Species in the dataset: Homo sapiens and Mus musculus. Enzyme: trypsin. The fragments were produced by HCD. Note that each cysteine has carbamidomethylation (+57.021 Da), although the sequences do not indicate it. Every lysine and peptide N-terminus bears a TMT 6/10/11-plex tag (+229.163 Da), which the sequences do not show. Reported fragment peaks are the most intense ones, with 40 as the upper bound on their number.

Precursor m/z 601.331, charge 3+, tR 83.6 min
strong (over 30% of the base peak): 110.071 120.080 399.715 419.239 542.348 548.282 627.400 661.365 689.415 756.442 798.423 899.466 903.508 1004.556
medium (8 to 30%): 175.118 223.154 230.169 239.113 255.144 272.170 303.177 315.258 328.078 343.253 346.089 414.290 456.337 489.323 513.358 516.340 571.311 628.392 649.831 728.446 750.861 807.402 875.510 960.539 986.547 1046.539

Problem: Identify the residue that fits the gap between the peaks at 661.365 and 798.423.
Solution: Peak-to-peak difference 137.058; matches histidine (H), residue mass 137.059.

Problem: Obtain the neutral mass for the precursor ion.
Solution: 1800.971 Da, the result of (m/z minus 1.00728) times 3.

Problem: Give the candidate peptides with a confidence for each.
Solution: LLGNEFTHLEFPR
Confidence: firm

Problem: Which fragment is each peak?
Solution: immonium H 110.071 | immonium F 120.080 | y(1) 175.118 | tag ion 230.169 | internal TH 239.113 | y(2)-17 255.144 | y(2) 272.170 | a(1) 315.258 | b(1) 343.253 | y(6)^2 399.715 | y(3) 419.239 | b(2) 456.337 | b(3) 513.358 | y(4) 548.282 | b(8)^2 571.311 | b(4) 627.400 | y(5) 661.365 | a(5) 728.446 | b(5) 756.442 | y(6) 798.423 | a(6) 875.510 | y(7) 899.466 | b(6) 903.508 | b(7)-18 986.547 | b(7) 1004.556 | y(8) 1046.539

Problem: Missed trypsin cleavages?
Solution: Zero missed sites.

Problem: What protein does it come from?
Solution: Protein phosphatase 1H (PPM1H, Q9ULR3, Homo sapiens), residues 325 to 337; number of other genes with the same peptide: 1.